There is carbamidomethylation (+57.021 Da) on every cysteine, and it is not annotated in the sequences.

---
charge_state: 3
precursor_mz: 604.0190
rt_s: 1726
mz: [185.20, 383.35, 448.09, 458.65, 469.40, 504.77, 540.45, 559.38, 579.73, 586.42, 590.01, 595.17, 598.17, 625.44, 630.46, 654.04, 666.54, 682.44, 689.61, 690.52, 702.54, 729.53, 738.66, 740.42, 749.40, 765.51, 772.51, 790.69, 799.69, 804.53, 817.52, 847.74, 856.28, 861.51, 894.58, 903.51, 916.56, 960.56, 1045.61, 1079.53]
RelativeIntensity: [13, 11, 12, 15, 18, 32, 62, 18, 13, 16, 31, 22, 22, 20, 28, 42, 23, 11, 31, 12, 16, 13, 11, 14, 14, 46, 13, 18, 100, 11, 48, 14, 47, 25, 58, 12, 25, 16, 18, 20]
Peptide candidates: {"VLSRPLVEVDDAKGLAK": 0.99}
PTMs: none
Molecular formula: C80H140N22O25
Calculated mass: 1809.0360 Da
Precursor error: -0.5 ppm
Residues the ladder does not order: R4-L6, D11-G14, L15-K17
Annotation: 702.54: y7; 817.52: y8; 916.56: y9; 458.65: y9++; 1045.61: y10; 504.77: y14+++; 799.69: y15++; 856.28: y16++; 666.54: b6; 765.51: b7; 383.35: b7++; 894.58: b8; 448.09: b8++; 740.42: b14++; 790.69: y15-H2O++; 185.20: a2; 598.17: precursor-H2O+++

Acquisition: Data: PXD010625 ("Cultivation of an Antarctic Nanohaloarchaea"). The sample: run type: fraction series; organism: Candidatus Nanohaloarchaeum antarcticus with Halorubrum lacusprofundi (enrichment co-culture); material: cells (whole cell protein extract); extract: SDS-PAGE gel slice, in-gel trypsin digest; fraction: gel slice 95-175 kDa. Cleaved with trypsin. Acquired on Orbitrap Fusion Lumos. Low-resolution MS/MS; allow 0.5 m/z on fragment masses.